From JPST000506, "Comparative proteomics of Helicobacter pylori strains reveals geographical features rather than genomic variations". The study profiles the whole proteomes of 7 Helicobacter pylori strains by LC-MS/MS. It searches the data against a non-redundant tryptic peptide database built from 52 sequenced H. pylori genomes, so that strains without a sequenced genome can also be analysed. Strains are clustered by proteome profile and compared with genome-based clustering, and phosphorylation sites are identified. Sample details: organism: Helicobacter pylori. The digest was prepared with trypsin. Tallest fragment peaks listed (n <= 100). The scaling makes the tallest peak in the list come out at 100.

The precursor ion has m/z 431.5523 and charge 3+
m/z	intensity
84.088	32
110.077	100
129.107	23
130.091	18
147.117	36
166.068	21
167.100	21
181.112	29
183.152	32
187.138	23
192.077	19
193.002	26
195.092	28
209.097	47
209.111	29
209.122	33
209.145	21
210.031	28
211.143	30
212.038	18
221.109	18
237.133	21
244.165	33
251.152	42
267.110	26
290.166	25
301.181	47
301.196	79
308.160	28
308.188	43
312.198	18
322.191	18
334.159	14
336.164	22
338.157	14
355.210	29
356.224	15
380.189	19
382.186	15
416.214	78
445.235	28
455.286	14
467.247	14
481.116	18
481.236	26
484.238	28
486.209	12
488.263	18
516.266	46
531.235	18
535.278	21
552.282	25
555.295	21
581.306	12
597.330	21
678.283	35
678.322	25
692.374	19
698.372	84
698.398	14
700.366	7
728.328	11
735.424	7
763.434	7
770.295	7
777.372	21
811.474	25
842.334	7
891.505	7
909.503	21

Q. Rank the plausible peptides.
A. AHLGHVFN[+0.9840]DGPK, probability 98%

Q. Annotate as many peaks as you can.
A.
244.165 → y2
416.214 → y4
531.235 → y5
678.322 → y6
777.372 → y7
322.191 → b3
516.266 → b5
380.189 → y7-H2O(2+)
597.330 → b6-H2O
181.112 → a2

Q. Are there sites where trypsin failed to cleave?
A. No.